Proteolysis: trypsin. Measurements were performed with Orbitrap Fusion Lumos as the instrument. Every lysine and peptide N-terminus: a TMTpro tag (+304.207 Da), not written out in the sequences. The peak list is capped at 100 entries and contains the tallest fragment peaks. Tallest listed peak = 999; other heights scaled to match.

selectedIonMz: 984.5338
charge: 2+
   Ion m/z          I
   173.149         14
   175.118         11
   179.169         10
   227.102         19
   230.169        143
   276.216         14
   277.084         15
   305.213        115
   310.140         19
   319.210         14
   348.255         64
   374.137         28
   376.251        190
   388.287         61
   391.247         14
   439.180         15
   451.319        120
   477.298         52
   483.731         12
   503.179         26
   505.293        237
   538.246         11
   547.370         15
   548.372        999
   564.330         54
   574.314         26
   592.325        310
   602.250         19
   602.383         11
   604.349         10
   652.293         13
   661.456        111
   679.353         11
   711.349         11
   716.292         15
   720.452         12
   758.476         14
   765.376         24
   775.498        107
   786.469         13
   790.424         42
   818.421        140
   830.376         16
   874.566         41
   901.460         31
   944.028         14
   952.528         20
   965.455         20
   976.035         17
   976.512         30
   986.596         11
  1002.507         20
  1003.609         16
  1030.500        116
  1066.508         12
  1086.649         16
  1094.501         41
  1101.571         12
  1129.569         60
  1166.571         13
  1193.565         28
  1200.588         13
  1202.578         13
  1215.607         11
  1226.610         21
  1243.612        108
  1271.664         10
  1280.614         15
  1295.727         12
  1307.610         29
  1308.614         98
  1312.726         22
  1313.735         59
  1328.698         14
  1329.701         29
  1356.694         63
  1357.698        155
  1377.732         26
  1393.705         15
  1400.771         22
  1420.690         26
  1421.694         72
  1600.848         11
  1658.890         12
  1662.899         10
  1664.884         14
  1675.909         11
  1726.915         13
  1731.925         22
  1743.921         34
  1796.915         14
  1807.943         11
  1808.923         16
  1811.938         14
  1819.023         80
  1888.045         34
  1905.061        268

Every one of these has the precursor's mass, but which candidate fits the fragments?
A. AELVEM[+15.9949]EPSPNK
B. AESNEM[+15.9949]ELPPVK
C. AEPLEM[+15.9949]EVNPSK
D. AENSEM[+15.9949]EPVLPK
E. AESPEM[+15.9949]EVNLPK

Answer: E, AESPEM[+15.9949]EVNLPK.

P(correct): 0.99
Assigned peaks: 451.319 -> y1 | 548.372 -> y2 | 661.456 -> y3 | 775.498 -> y4 | 874.566 -> y5 | 1003.609 -> y6 | 376.251 -> b1 | 505.293 -> b2 | 592.325 -> b3 | 818.421 -> b5 | 965.455 -> b6 | 1094.501 -> b7 | 1193.565 -> b8 | 1307.610 -> b9 | 1420.690 -> b10 | 758.476 -> y4-NH3 | 1086.649 -> y7-CH4SO | 574.314 -> b3-H2O | 901.460 -> b6-CH4SO | 1030.500 -> b7-CH4SO | 1129.569 -> b8-CH4SO | 1243.612 -> b9-CH4SO | 1356.694 -> b10-CH4SO | 348.255 -> a1 | 477.298 -> a2 | 564.330 -> a3 | 790.424 -> a5 | 1066.508 -> a7 | 952.528 -> prec-CH4SO++ | 227.102 -> int PE | 277.084 -> int EM[+15.9949] | 374.137 -> int PEM[+15.9949] | 503.179 -> int PEM[+15.9949]E | 602.250 -> int PEM[+15.9949]EV | 716.292 -> int PEM[+15.9949]EVN | 305.213 -> cleaved tag